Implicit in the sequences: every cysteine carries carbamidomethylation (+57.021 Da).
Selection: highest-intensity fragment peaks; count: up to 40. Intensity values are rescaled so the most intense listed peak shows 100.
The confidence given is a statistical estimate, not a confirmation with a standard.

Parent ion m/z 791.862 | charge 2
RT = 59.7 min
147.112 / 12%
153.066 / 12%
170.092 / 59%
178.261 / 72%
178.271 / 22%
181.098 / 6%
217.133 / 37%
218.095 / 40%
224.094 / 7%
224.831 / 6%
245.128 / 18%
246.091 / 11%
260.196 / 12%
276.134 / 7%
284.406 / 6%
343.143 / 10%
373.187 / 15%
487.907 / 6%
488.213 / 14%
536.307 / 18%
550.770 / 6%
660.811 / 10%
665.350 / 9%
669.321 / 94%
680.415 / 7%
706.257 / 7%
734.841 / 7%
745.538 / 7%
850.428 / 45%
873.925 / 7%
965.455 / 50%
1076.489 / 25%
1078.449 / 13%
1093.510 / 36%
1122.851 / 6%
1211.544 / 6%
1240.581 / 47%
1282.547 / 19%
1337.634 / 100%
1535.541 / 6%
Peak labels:
* 147.112 = y1
* 217.133 = internal PF-CO
* 218.095 = a2
* 245.128 = internal PF
* 246.091 = b2
* 260.196 = y2
* 276.134 = internal FQ
* 343.143 = b3
* 373.187 = internal PFQ
* 488.213 = internal PFQD
* 536.307 = y4
* 660.811 = y11-NH3²⁺
* 665.350 = y5
* 669.321 = y11²⁺
* 734.841 = y12²⁺
* 850.428 = y7
* 965.455 = y8
* 1076.489 = y9-NH3
* 1093.510 = y9
* 1240.581 = y10
* 1337.634 = y11
Proposed peptides:
1. NMPFQDGQEFELK: firm, 99%
Monoisotopic mass: 1581.7133 Da | Matched intensity: 69% | Backbone bonds with an ion: 10 of 12 | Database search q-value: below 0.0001 | Protein: Galectin (CLC, A0A8I5NT19) | Residues: 80-92 | Neutral mass: 1581.709 Da | Residues whose order the peaks leave open: G7-Q8, F10-E11

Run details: The sample: organism: Papio (baboon). For digestion, trypsin was used. Peptides were fragmented with HCD and the spectra were recorded on Orbitrap Fusion Lumos.